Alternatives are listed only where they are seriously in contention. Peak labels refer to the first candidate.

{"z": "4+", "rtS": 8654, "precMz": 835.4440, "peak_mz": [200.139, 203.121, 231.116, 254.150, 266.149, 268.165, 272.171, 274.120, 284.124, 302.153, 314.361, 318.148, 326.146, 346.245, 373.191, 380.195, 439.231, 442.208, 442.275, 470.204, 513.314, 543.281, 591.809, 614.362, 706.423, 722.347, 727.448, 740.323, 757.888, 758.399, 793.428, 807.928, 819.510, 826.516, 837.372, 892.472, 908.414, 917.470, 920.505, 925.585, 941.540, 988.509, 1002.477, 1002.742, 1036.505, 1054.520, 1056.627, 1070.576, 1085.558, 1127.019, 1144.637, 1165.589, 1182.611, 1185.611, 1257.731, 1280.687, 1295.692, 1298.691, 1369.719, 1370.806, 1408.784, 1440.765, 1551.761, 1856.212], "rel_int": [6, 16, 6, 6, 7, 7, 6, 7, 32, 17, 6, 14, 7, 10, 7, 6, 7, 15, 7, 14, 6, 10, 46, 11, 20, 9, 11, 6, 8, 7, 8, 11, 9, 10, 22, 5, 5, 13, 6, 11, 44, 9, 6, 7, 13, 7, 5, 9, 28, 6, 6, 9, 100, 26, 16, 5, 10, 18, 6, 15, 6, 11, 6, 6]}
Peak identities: 346.245 -> y3; 917.470 -> y8; 988.509 -> y9; 1085.558 -> y10; 543.281 -> y10²⁺; 1182.611 -> y11; 591.809 -> y11²⁺; 1295.692 -> y12; 1408.784 -> y13; 318.148 -> b3; 1165.589 -> y11-NH3; 254.150 -> b3-CH4SO; 1070.576 -> b19-NH3²⁺; 266.149 -> int PPA; 284.124 -> int PAD; 326.146 -> int PNN; 380.195 -> int PPAN; 439.231 -> int PNNL; 470.204 -> int PADW
Best match: VAM[Oxidation]PADWPNNLLIKDHVIIPPANNVEDAKK
Certainty: 90%
Chemical formula: C150H240N40O44S; Calculated monoisotopic mass: 3337.7493 Da; Explained intensity: 42%; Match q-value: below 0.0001; Protein's organism: Chlorobaculum tepidum; Observed mass: 3337.747 Da; Order not fixed by the main ion series: V1-M3, P4-V17, N23-D27, A28-K30
Looks chimeric with: MVAALDEPLESNLLR (2+), giving 231.116 -> b2; 302.153 -> b3; 373.191 -> b4; 941.540 -> y8; 1185.611 -> y10; 1298.691 -> y11; 1440.765 -> y13

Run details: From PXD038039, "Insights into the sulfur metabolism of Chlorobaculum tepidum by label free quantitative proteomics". Source organism: Chlorobaculum tepidum TLS. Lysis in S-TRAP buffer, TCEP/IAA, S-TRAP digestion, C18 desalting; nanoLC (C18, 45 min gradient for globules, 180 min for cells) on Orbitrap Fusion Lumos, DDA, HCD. Recorded for this sample: material: whole cell lysate; time: 40 hours post incubation. Enzyme: trypsin. Fragmentation was done with HCD.